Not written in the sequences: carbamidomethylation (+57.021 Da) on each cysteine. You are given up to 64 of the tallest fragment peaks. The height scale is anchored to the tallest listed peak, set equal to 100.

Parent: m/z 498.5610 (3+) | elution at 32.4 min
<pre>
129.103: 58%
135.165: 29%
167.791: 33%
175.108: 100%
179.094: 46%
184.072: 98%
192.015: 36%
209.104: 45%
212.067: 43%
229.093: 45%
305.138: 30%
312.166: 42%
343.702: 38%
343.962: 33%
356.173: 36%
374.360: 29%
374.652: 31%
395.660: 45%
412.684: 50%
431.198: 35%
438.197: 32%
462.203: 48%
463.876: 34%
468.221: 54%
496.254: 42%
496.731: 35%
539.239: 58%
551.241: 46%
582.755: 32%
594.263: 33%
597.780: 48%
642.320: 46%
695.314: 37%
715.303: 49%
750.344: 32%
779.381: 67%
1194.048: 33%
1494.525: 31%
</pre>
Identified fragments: 175.11 -> y2+ +VG, 312.17 -> y3+ +H, 642.32 -> y7+, 779.38 -> y8+ +H, 597.78 -> y11++ +HFM, 229.09 -> b2+ +NN, 715.30 -> b6+, 462.20 -> b8++ +HA, 212.07 -> b2-NH3+, 539.24 -> b10-H2O++, 582.76 -> b11-H2O++, 356.17 -> int AHF
Suggested sequence: NNAHFMHAATSHVG [high]
Modifications: none
Calculated monoisotopic mass: 1492.6630 Da
Precursor mass error: -1.2 ppm
Bonds covered: 7 of 13
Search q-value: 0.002
Termini: one end was not made by the enzyme
Order not shown by the fragments: H4-M6, A9-S11, V13-G14

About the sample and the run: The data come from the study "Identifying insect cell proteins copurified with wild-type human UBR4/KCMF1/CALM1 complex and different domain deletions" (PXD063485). The sample analysed here came from Trichoplusia ni. Recorded for this sample: strain: High Five cells; material: purified recombinant human UBR4/KCMF1/CALM1 complex with copurified insect proteins; extract: HisTrap affinity and size-exclusion purification. The protein sample was treated with Asp-N for digestion. The instrument in this experiment was Orbitrap Exploris 480; ions were fragmented by HCD.